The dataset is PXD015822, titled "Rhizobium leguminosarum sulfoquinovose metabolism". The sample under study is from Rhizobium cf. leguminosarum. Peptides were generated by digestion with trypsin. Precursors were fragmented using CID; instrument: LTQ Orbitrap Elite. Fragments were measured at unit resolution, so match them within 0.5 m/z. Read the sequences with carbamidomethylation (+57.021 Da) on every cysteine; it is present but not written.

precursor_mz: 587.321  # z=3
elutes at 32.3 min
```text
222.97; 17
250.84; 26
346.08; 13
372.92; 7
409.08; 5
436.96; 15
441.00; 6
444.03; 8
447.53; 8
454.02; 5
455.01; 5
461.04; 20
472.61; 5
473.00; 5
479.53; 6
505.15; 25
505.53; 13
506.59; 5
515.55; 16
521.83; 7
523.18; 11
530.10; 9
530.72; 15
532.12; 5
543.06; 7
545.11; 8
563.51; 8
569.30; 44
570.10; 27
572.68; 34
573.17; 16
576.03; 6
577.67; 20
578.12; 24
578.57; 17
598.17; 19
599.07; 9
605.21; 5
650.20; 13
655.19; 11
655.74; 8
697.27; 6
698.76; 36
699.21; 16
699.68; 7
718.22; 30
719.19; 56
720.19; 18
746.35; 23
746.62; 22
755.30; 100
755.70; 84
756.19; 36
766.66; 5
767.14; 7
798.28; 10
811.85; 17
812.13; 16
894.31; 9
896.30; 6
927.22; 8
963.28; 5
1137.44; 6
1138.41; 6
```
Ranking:
1. HIISATPIETVHGGATR (prob. 99%)
Mods: none
Matched intensity: 41%
Bonds covered: 10 of 16
Observed mass: 1758.941 Da
Peak assignments:
```text
222.97; 17 a2
250.84; 26 b2
346.08; 13 b3-H2O
372.92; 7 none
409.08; 5 none
436.96; 15 none
441.00; 6 none
444.03; 8 y5-NH3
447.53; 8 none
454.02; 5 none
455.01; 5 y9-H2O++
461.04; 20 y5
472.61; 5 b9-H2O++
473.00; 5 none
479.53; 6 none
505.15; 25 none
505.53; 13 none
506.59; 5 none
515.55; 16 none
521.83; 7 none
523.18; 11 none
530.10; 9 none
530.72; 15 none
532.12; 5 b10++
543.06; 7 none
545.11; 8 none
563.51; 8 none
569.30; 44 y11++
570.10; 27 none
572.68; 34 b11-H2O++
573.17; 16 none
576.03; 6 none
577.67; 20 none
578.12; 24 none
578.57; 17 none
598.17; 19 y6
599.07; 9 y6 M+1
605.21; 5 b6-H2O
650.20; 13 b12++
655.19; 11 y13++
655.74; 8 none
697.27; 6 y7
698.76; 36 y14++
699.21; 16 none
699.68; 7 none
718.22; 30 none
719.19; 56 none
720.19; 18 none
746.35; 23 y15-H2O++
746.62; 22 none
755.30; 100 y15++
755.70; 84 none
756.19; 36 none
766.66; 5 none
767.14; 7 none
798.28; 10 y8
811.85; 17 y16++
812.13; 16 none
894.31; 9 none
896.30; 6 none
927.22; 8 y9
963.28; 5 none
1137.44; 6 y11
1138.41; 6 none
```